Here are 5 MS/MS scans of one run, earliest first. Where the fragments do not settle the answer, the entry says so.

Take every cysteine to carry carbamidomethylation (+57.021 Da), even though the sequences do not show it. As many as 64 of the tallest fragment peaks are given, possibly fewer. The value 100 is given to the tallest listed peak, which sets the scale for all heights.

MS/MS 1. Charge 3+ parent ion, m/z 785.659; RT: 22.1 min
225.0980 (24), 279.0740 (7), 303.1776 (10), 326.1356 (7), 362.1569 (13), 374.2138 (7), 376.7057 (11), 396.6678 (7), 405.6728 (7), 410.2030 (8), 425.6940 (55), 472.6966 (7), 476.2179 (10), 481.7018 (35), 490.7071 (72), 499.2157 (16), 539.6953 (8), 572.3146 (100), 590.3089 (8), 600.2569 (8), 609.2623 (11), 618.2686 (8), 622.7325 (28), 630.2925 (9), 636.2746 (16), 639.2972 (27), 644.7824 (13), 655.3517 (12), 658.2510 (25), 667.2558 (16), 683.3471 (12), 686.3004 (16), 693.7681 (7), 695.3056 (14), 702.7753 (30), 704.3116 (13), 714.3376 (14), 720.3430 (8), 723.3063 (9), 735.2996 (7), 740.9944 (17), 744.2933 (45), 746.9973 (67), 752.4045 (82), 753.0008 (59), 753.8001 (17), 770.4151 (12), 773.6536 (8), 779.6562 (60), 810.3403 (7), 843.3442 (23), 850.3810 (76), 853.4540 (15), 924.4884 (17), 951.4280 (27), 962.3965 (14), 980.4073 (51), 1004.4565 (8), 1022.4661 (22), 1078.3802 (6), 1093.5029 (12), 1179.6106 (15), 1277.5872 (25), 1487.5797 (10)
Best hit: HSHHHSSS[Phospho]TPSAATPT[Phospho]PTAGAR - 40%; alternatively HSHHHSSST[Phospho]PSAATPT[Phospho]PTAGAR - 30%; alternatively HSHHHSS[Phospho]STPSAATPT[Phospho]PTAGAR - 25%
These differ only in where the modification sits.
Assignments (best match):
225.0980 24 b2
279.0740 7 int. PT[Phospho]
303.1776 10 y3
326.1356 7 unassigned
362.1569 13 b3
374.2138 7 y4
376.7057 11 y8-H3PO4(2+)
396.6678 7 b7-H2O(2+)
405.6728 7 b7(2+)
410.2030 8 unassigned
425.6940 55 y8(2+)
472.6966 7 unassigned
476.2179 10 y9(2+)
481.7018 35 unassigned
490.7071 72 b9-H3PO4(2+)
499.2157 16 b4
539.6953 8 b9(2+)
572.3146 100 y6
590.3089 8 y13-H3PO4(2+)
600.2569 8 unassigned
609.2623 11 unassigned
618.2686 8 b5-H2O
622.7325 28 b11-H2O(2+)
630.2925 9 y13-H2O(2+)
636.2746 16 b5
639.2972 27 y13(2+)
644.7824 13 unassigned
655.3517 12 y7-H3PO4
658.2510 25 b12-H2O(2+)
667.2558 16 b12(2+)
683.3471 12 unassigned
686.3004 16 unassigned
693.7681 7 b13-H2O(2+)
695.3056 14 unassigned
702.7753 30 b13(2+)
704.3116 13 b14-H3PO4(2+)
714.3376 14 unassigned
720.3430 8 unassigned
723.3063 9 b6
735.2996 7 unassigned
740.9944 17 unassigned
744.2933 45 b14-H2O(2+)
746.9973 67 unassigned
752.4045 82 y8-H3PO4
753.0008 59 p-H3PO4(3+)
753.8001 17 unassigned
770.4151 12 unassigned
773.6536 8 unassigned
779.6562 60 p-H2O(3+)
810.3403 7 b7
843.3442 23 b16-H3PO4(2+)
850.3810 76 y8
853.4540 15 y9-H3PO4
924.4884 17 y10-H3PO4
951.4280 27 y9
962.3965 14 unassigned
980.4073 51 b9-H3PO4
1004.4565 8 y10-H2O
1022.4661 22 y10
1078.3802 6 b9
1093.5029 12 y11
1179.6106 15 y13-H3PO4
1277.5872 25 y13
1487.5797 10 b14-H2O

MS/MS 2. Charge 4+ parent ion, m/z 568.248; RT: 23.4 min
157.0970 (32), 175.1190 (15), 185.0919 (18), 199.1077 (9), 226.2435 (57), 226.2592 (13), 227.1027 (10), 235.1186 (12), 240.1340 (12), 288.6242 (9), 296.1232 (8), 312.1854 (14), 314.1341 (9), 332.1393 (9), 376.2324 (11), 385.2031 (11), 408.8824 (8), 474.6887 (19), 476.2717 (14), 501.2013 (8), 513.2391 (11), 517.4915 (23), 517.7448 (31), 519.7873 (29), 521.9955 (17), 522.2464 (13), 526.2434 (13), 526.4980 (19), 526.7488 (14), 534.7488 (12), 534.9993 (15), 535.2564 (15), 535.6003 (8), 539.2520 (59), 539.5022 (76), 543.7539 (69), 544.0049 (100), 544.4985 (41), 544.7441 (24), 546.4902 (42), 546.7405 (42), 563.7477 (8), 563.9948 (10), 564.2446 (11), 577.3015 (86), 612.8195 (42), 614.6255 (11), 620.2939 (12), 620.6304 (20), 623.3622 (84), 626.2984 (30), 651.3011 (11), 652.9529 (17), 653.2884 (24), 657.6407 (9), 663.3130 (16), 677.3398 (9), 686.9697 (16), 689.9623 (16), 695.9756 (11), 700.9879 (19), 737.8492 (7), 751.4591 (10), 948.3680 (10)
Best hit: SPEPHDS[Phospho]SEADSAEKPTHIR - 60%; alternatively SPEPHDSS[Phospho]EADSAEKPTHIR - 30%; alternatively S[Phospho]PEPHDSSEADSAEKPTHIR - 5%
These differ only in where the modification sits.
Assignments (best match):
157.0970 32 a2
175.1190 15 y1
185.0919 18 b2
199.1077 9 unassigned
226.2435 57 unassigned
226.2592 13 unassigned
227.1027 10 unassigned
235.1186 12 unassigned
240.1340 12 unassigned
288.6242 9 unassigned
296.1232 8 b3-H2O
312.1854 14 y5(2+)
314.1341 9 b3
332.1393 9 b6(2+)
376.2324 11 y6(2+)
385.2031 11 y10(3+)
408.8824 8 y11(3+)
474.6887 19 b9-H3PO4(2+)
476.2717 14 y8(2+)
501.2013 8 unassigned
513.2391 11 unassigned
517.4915 23 unassigned
517.7448 31 unassigned
519.7873 29 y9(2+)
521.9955 17 unassigned
522.2464 13 unassigned
526.2434 13 unassigned
526.4980 19 unassigned
526.7488 14 unassigned
534.7488 12 unassigned
534.9993 15 unassigned
535.2564 15 unassigned
535.6003 8 unassigned
539.2520 59 unassigned
539.5022 76 unassigned
543.7539 69 p-H3PO4(4+)
544.0049 100 p-H3PO4(4+) M+1
544.4985 41 unassigned
544.7441 24 unassigned
546.4902 42 y19(4+)
546.7405 42 y19(4+) M+1
563.7477 8 p-H2O(4+)
563.9948 10 p-NH3(4+)
564.2446 11 p-NH3(4+) M+1
577.3015 86 y10(2+)
612.8195 42 y11(2+)
614.6255 11 unassigned
620.2939 12 unassigned
620.6304 20 unassigned
623.3622 84 y5
626.2984 30 unassigned
651.3011 11 unassigned
652.9529 17 y17(3+)
653.2884 24 y17(3+) M+1
657.6407 9 unassigned
663.3130 16 unassigned
677.3398 9 y12(2+)
686.9697 16 unassigned
689.9623 16 unassigned
695.9756 11 unassigned
700.9879 19 unassigned
737.8492 7 unassigned
751.4591 10 y6
948.3680 10 b9-H3PO4

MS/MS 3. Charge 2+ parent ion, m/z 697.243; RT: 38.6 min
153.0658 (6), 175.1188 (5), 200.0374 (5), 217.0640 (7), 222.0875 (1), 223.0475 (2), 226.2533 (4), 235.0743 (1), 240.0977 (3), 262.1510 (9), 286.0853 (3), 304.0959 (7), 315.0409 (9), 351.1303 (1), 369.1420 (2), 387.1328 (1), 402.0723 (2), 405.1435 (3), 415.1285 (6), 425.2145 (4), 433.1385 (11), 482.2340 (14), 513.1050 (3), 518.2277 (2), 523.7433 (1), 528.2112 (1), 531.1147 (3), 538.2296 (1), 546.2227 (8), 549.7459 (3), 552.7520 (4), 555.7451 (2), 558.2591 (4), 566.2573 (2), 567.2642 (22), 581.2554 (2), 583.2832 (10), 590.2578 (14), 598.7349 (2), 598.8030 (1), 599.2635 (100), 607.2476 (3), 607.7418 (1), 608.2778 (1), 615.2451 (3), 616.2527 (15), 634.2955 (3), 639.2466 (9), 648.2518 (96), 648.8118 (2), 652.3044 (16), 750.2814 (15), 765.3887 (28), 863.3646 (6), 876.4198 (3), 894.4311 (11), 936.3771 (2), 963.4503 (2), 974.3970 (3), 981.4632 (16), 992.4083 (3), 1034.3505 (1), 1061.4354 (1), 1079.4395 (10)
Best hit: S[Phospho]M[Oxidation]SELS[Phospho]TGYSR - 99%
Theoretical neutral mass: 1392.4670 Da
Assignments:
153.0658 6 unassigned
175.1188 5 y1
200.0374 5 unassigned
217.0640 7 b2-H3PO4
222.0875 1 unassigned
223.0475 2 unassigned
226.2533 4 unassigned
235.0743 1 int. M[Oxidation]S
240.0977 3 unassigned
262.1510 9 y2
286.0853 3 unassigned
304.0959 7 b3-H3PO4
315.0409 9 b2
351.1303 1 unassigned
369.1420 2 unassigned
387.1328 1 unassigned
402.0723 2 b3
405.1435 3 unassigned
415.1285 6 unassigned
425.2145 4 y3
433.1385 11 b4-H3PO4
482.2340 14 y4
513.1050 3 b4-H2O
518.2277 2 unassigned
523.7433 1 unassigned
528.2112 1 unassigned
531.1147 3 b4
538.2296 1 unassigned
546.2227 8 b5-H3PO4
549.7459 3 unassigned
552.7520 4 unassigned
555.7451 2 unassigned
558.2591 4 unassigned
566.2573 2 y5-NH3
567.2642 22 unassigned
581.2554 2 unassigned
583.2832 10 y5
590.2578 14 unassigned
598.7349 2 unassigned
598.8030 1 unassigned
599.2635 100 unassigned
607.2476 3 unassigned
607.7418 1 unassigned
608.2778 1 unassigned
615.2451 3 unassigned
616.2527 15 unassigned
634.2955 3 unassigned
639.2466 9 unassigned
648.2518 96 p-H3PO4(2+)
648.8118 2 unassigned
652.3044 16 y6-H3PO4
750.2814 15 y6
765.3887 28 y7-H3PO4
863.3646 6 y7
876.4198 3 unassigned
894.4311 11 y8-H3PO4
936.3771 2 unassigned
963.4503 2 unassigned
974.3970 3 y8-H2O
981.4632 16 y9-H3PO4
992.4083 3 y8
1034.3505 1 b9-H3PO4
1061.4354 1 y9-H2O
1079.4395 10 y9

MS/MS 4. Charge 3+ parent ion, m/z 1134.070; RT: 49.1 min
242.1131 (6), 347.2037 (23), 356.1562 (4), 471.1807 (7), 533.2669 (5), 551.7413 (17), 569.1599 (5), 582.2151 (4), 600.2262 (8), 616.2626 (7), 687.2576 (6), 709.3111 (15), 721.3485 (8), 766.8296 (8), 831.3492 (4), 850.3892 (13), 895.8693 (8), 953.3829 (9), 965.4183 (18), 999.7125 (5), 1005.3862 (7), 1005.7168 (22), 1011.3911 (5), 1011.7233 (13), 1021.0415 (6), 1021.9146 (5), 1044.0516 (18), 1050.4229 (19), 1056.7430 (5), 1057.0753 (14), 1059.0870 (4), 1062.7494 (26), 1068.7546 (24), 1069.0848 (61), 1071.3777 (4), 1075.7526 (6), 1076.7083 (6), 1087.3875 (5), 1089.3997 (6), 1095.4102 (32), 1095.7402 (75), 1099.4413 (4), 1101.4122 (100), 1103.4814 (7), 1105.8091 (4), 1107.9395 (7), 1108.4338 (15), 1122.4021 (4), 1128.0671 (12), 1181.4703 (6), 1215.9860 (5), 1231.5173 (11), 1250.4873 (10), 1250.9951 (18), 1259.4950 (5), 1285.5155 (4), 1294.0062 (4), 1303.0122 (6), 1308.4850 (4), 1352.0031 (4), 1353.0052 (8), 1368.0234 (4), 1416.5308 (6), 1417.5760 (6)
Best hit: TAS[Phospho]NDESSS[Phospho]FDGHDEEDSVEHDESTADTAR - 65%; alternatively T[Phospho]ASNDESSS[Phospho]FDGHDEEDSVEHDESTADTAR - 20%; alternatively TAS[Phospho]NDESS[Phospho]SFDGHDEEDSVEHDESTADTAR - 10%
These differ only in where the modification sits.
Assignments (best match):
242.1131 6 b3-H3PO4
347.2037 23 y3
356.1562 4 b4-H3PO4
471.1807 7 b5-H3PO4
533.2669 5 y5
551.7413 17 y10(2+)
569.1599 5 b5
582.2151 4 unassigned
600.2262 8 b6-H3PO4
616.2626 7 y11(2+)
687.2576 6 b7-H3PO4
709.3111 15 y13(2+)
721.3485 8 y7
766.8296 8 y14(2+)
831.3492 4 y15(2+)
850.3892 13 y8
895.8693 8 y16(2+)
953.3829 9 y17(2+)
965.4183 18 y9
999.7125 5 unassigned
1005.3862 7 unassigned
1005.7168 22 unassigned
1011.3911 5 unassigned
1011.7233 13 unassigned
1021.0415 6 y27(3+)
1021.9146 5 y18(2+)
1044.0516 18 unassigned
1050.4229 19 y19(2+)
1056.7430 5 unassigned
1057.0753 14 unassigned
1059.0870 4 unassigned
1062.7494 26 unassigned
1068.7546 24 unassigned
1069.0848 61 unassigned
1071.3777 4 unassigned
1075.7526 6 unassigned
1076.7083 6 y28(3+)
1087.3875 5 unassigned
1089.3997 6 unassigned
1095.4102 32 unassigned
1095.7402 75 unassigned
1099.4413 4 unassigned
1101.4122 100 p-H3PO4(3+)
1103.4814 7 unassigned
1105.8091 4 unassigned
1107.9395 7 y20(2+)
1108.4338 15 y20(2+) M+1
1122.4021 4 unassigned
1128.0671 12 p-H2O(3+)
1181.4703 6 y21(2+)
1215.9860 5 y22-H3PO4(2+)
1231.5173 11 y11
1250.4873 10 unassigned
1250.9951 18 unassigned
1259.4950 5 y23-H3PO4(2+)
1285.5155 4 unassigned
1294.0062 4 unassigned
1303.0122 6 y24-H3PO4(2+)
1308.4850 4 y23(2+)
1352.0031 4 y24(2+)
1353.0052 8 unassigned
1368.0234 4 unassigned
1416.5308 6 y25(2+)
1417.5760 6 unassigned

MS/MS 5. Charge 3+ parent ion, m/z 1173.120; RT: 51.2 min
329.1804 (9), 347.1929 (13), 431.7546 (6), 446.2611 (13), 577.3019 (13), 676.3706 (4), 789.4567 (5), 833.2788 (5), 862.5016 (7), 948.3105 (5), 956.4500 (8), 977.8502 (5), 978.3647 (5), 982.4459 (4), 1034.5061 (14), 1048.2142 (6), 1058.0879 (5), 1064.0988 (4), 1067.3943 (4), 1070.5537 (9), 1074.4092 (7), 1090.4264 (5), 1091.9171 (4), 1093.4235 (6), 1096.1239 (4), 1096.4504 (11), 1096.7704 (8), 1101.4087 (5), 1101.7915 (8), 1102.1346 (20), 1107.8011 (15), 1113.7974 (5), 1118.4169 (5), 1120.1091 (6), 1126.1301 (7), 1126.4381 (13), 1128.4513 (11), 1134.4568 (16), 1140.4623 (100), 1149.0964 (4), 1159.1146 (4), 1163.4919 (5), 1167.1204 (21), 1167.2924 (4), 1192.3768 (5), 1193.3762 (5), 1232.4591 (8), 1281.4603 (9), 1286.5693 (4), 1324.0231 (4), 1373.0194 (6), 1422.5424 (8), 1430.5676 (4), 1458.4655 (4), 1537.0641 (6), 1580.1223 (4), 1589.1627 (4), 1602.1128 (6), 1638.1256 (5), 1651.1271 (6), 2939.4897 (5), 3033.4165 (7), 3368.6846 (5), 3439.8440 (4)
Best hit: TEEDENDDEDHEHKDDKTS[Phospho]PDS[Phospho]IVMVEAK - 90%
Theoretical neutral mass: 3516.3437 Da
Assignments:
329.1804 9 y3-H2O
347.1929 13 y3
431.7546 6 unassigned
446.2611 13 y4
577.3019 13 y5
676.3706 4 y6
789.4567 5 y7
833.2788 5 b7
862.5016 7 unassigned
948.3105 5 b8
956.4500 8 y8
977.8502 5 unassigned
978.3647 5 unassigned
982.4459 4 unassigned
1034.5061 14 unassigned
1048.2142 6 unassigned
1058.0879 5 unassigned
1064.0988 4 unassigned
1067.3943 4 unassigned
1070.5537 9 y10-H3PO4
1074.4092 7 unassigned
1090.4264 5 unassigned
1091.9171 4 b18(2+)
1093.4235 6 unassigned
1096.1239 4 unassigned
1096.4504 11 unassigned
1096.7704 8 unassigned
1101.4087 5 unassigned
1101.7915 8 unassigned
1102.1346 20 unassigned
1107.8011 15 unassigned
1113.7974 5 unassigned
1118.4169 5 unassigned
1120.1091 6 unassigned
1126.1301 7 unassigned
1126.4381 13 b19-H3PO4(2+)
1128.4513 11 unassigned
1134.4568 16 unassigned
1140.4623 100 p-H3PO4(3+)
1149.0964 4 unassigned
1159.1146 4 unassigned
1163.4919 5 y19(2+)
1167.1204 21 p-H2O(3+)
1167.2924 4 unassigned
1192.3768 5 b10
1193.3762 5 b10 M+1
1232.4591 8 b21-H3PO4(2+)
1281.4603 9 b21(2+)
1286.5693 4 unassigned
1324.0231 4 unassigned
1373.0194 6 unassigned
1422.5424 8 unassigned
1430.5676 4 unassigned
1458.4655 4 b12
1537.0641 6 unassigned
1580.1223 4 unassigned
1589.1627 4 unassigned
1602.1128 6 unassigned
1638.1256 5 unassigned
1651.1271 6 unassigned
2939.4897 5 unassigned
3033.4165 7 unassigned
3368.6846 5 unassigned
3439.8440 4 unassigned

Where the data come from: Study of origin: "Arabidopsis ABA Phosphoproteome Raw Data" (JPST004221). The sample comes from Arabidopsis thaliana. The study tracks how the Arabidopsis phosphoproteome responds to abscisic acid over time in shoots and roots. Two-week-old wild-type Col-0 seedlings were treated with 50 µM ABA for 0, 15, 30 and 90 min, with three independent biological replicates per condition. The digestion used trypsin. Run on Q Exactive, fragmented with HCD.